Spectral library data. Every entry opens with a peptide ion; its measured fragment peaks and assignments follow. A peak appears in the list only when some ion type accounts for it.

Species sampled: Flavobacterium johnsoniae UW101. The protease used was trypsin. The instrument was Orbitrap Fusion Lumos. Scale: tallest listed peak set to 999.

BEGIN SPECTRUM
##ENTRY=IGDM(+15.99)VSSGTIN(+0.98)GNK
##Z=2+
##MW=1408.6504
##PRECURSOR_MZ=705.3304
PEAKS
129.1015|344 = y1-H2O
147.1123|216 = y1
261.1552|149 = y2
286.1389|170 = b3
318.1767|274 = y3
320.0909|286 = internal GDM(+15.99)
419.1564|115 = internal GDM(+15.99)V
433.1736|263 = b4
433.2037|838 = y4
791.3876|298 = y8
846.3651|122 = b9-H2O
860.4056|241 = y9-H2O
878.4184|999 = y9
977.4858|409 = y10
END SPECTRUM
Conf.: 0.99

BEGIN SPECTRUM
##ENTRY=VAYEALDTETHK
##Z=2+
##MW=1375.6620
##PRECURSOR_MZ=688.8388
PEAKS
129.1019|179 = y1-H2O
130.0861|48 = y1-NH3
136.0753|827 = imm(Y)
143.1175|230 = a2
147.1125|101 = y1
171.1125|293 = b2
201.0875|34 = internal EA
207.1124|149 = internal AY-CO
229.1174|32 = internal LD
235.1077|122 = internal AY
239.1137|57 = internal TH
265.1182|265 = internal YE-CO
266.1610|90 = y2-H2O
284.1716|187 = y2
293.1133|310 = internal YE
300.1549|49 = internal ALD
334.1761|110 = b3
364.1503|280 = internal AYE
385.2192|160 = y3
435.1873|125 = internal AYEA
457.7320|44 = y8(2+)
463.2192|75 = b4
513.2476|41 = y9-H2O(2+)
514.2620|56 = y4
522.2532|32 = y9(2+)
603.7874|102 = y10(2+)
615.3102|291 = y5
679.8310|32 = p-H2O(2+)
712.3224|43 = y6-H2O
730.3363|471 = y6
825.4091|77 = y7-H2O
843.4200|511 = y7
896.4448|115 = y8-H2O
914.4573|999 = y8
1025.4902|159 = y9-H2O
1043.4991|490 = y9
1188.5455|60 = y10-H2O
1206.5621|358 = y10
1277.5922|101 = y11
END SPECTRUM
Conf.: 0.99